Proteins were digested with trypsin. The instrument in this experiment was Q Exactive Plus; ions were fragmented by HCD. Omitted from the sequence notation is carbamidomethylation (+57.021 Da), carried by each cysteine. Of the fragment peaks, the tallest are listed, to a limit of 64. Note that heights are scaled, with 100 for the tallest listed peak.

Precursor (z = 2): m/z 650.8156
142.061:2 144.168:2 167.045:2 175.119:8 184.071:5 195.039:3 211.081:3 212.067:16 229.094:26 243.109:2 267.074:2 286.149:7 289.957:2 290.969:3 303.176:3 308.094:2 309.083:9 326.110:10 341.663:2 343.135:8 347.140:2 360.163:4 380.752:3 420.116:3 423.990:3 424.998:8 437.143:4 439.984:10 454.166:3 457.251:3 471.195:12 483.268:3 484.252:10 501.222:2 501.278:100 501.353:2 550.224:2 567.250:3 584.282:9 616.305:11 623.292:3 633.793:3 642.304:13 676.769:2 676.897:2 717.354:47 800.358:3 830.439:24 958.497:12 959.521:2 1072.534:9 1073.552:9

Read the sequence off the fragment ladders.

For the precursor at m/z 650.8156 in charge state 2+, the neutral mass is 1299.617 Da.

From the C-terminus, the y series, with water plus one proton (19.018) as its origin:
y1 175.119: +156.101 = R
y2 303.176: +128.057 = Q
y4 501.278: +198.102 = a gap that fits P + T (order open)
y5 616.305: +115.027 = D
y6 717.354: +101.049 = T
y7 830.439: +113.085 = L/I
y8 958.497: +128.058 = Q
y9 1072.534: +114.037 = N
Final y -> MH+: 228.09 = a gap that fits M + P, or N + N (order open)

b ions read from the N-terminal end; the starting point is a proton (1.007):
b2 229.094: +228.087 = a gap that fits M + P, or N + N (order open)
b3 343.135: +114.041 = N
b4 471.195: +128.060 = Q
b5 584.282: +113.087 = L/I
b7 800.358: +216.076 = a gap that fits D + T, or E + S (order open)

From these steps alone: [gap 228.087]NQLTD[gap 198.102]QR. Leu and Ile weigh the same, so both are written L.

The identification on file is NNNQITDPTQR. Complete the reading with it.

NN accounts for the 228.087 gap (calc. 228.086).
PT accounts for the 198.102 gap (calc. 198.100).
Its calculated mass is 1299.617 Da, and the precursor gives 1299.617.

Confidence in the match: high, 99%
Matched peaks: y1 = 175.119; b2-H2O = 211.081; b2-NH3 = 212.067; b2 = 229.094; internal NQ = 243.109; y2-NH3 = 286.149; y2 = 303.176; b3-NH3 = 326.110; b3 = 343.135; b4-NH3 = 454.166; b4 = 471.195; y4-H2O = 483.268; y4-NH3 = 484.252; y4 = 501.278; b5-NH3 = 567.250; b5 = 584.282; y5 = 616.305; p-NH3^2 = 642.304; y6 = 717.354; b7 = 800.358; y7 = 830.439; y8 = 958.497; y9 = 1072.534